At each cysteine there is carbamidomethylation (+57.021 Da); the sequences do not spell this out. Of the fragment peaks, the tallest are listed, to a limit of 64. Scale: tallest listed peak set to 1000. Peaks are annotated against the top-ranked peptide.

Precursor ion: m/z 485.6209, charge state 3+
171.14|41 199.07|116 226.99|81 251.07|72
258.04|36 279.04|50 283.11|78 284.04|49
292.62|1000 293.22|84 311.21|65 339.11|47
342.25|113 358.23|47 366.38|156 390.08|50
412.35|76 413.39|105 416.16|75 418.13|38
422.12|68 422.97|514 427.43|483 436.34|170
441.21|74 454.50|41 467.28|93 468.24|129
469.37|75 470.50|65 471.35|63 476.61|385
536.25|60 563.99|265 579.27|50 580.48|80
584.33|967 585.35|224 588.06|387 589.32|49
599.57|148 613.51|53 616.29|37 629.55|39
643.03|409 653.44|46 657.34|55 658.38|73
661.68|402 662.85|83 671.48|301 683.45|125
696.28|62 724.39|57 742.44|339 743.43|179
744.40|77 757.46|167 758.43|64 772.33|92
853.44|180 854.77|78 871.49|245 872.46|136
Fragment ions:
416.16 y3 +QIR
584.33 y5 +PA
292.62 y5 2+
366.38 y6 2+ +F
422.97 y7 2+ +L
563.99 y10 2+ +GKP
599.57 y11 2+ +A
643.03 y12 2+ +S
671.48 y13 2+ +G
171.14 b2 +LG
724.39 b8
871.49 b9 +F
436.34 b9 2+
311.21 b4-H2O
853.44 b9-H2O
427.43 b9-H2O 2+
585.35 y5 isotope
872.46 b9 isotope
Best candidate: LGSAGKPLFPAQIR (99%)
Modified residues: none; Calculated monoisotopic mass: 1453.8405 Da; Matched intensity: 54%; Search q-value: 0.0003; From protein: 2-succinylbenzoate--CoA ligase (menE, A0A7W0BWW1); Position in protein: 310-323; Organism: Thermaerobacillus caldiproteolyticus; Order not fixed by the main ion series: G5-P7, P10-A11, Q12-R14

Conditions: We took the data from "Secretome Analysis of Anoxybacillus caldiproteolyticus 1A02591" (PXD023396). The sample is from Thermaerobacillus caldiproteolyticus. Sample conditions: strain: 1A02591; material: culture supernatant (secretome); medium: casein medium (0.3% casein, 0.2% yeast extract, artificial seawater, pH 7.5); time: 12 h growth at 55°C; extract: TCA/acetone precipitated proteins, trypsin digest; genome: JAEILW000000000. The protease used was trypsin. MS/MS on LTQ Orbitrap Elite, fragmentation by CID. Fragments were measured at unit resolution, so match them within 0.5 m/z.